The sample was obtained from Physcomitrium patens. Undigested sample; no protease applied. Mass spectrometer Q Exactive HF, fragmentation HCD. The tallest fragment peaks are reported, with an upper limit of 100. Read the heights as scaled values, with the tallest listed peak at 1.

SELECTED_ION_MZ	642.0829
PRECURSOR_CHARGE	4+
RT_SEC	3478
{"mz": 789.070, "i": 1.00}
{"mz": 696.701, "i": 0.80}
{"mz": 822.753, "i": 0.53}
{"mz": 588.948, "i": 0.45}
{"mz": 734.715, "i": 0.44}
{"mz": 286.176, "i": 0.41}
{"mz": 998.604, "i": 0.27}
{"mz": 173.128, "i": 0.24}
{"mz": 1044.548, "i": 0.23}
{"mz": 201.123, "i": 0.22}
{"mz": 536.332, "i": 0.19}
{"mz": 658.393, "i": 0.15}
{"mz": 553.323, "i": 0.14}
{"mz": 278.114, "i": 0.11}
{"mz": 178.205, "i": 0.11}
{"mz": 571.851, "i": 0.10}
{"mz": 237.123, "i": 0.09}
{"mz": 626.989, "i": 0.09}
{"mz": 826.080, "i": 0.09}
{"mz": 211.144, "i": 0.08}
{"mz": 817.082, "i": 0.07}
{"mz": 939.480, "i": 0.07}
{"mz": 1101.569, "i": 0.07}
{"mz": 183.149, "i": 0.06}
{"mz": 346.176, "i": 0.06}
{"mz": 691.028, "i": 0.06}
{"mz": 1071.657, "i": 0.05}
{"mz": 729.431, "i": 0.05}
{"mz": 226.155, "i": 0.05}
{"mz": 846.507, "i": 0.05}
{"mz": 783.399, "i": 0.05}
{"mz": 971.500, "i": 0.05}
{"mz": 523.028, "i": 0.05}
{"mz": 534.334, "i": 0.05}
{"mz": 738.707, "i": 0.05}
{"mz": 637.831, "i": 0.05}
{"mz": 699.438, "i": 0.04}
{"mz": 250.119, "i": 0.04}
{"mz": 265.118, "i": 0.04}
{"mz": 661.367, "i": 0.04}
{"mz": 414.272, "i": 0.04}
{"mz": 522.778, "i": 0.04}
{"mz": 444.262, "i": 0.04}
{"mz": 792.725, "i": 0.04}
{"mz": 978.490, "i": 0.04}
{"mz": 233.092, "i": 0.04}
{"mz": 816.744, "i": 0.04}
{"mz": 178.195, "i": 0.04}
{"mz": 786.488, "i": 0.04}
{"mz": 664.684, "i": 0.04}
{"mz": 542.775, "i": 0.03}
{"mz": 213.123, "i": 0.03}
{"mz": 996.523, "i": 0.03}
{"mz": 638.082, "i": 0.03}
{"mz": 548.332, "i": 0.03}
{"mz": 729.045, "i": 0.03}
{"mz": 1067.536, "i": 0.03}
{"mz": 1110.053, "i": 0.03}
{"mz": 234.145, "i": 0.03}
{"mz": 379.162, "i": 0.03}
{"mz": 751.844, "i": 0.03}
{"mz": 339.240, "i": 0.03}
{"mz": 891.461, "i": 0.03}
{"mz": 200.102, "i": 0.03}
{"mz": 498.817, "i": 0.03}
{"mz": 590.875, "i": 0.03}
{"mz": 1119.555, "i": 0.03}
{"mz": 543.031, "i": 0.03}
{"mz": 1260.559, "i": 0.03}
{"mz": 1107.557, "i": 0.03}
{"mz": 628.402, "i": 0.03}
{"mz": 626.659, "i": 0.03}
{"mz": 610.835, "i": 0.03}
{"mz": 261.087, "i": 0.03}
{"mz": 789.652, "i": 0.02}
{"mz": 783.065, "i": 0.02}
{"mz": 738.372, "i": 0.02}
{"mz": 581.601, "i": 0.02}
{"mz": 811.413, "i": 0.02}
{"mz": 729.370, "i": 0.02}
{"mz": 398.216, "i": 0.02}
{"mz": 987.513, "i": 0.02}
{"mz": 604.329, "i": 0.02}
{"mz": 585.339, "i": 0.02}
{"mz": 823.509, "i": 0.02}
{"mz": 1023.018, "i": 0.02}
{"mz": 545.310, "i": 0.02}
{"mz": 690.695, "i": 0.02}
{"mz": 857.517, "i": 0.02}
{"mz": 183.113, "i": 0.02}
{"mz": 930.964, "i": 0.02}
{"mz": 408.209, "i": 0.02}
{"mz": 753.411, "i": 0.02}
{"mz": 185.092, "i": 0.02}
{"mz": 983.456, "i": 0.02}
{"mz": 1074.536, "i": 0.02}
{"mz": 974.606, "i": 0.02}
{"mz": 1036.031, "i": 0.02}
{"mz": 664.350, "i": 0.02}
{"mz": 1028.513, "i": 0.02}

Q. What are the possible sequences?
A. VTYNPLGWEREDFVRVPVSSSK
Confidence in the match: very high

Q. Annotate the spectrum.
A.
a2 173.128
b2-H2O 183.113
int PL-CO 183.149
b2 201.123
int PL 211.144
y2 234.145
int TY-CO 237.123
int YN-CO 250.119
int TY 265.118
int YN 278.114
b3-H2O 346.176
int TYN 379.162
y4 408.209
y10(2+) 553.323
y6 604.329
y11(2+) 610.835
y16(3+) 626.659
parent-NH3(4+) 637.831
parent-NH3(4+)+i 638.082
y17(3+) 664.350
y17(3+)+i 664.684
y18(3+) 696.701
y19(3+) 734.715
y13(2+) 753.411
y20(3+) 789.070
y21(3+) 822.753
y16-NH3(2+) 930.964
y16(2+) 939.480
y17-NH3(2+) 987.513
y18-NH3(2+) 1036.031
y18(2+) 1044.548
y19(2+) 1101.569

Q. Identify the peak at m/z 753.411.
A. mz=753.411; ion=y13(2+); description=the last 13 residues (REDFVRVPVSSSK), charge 2+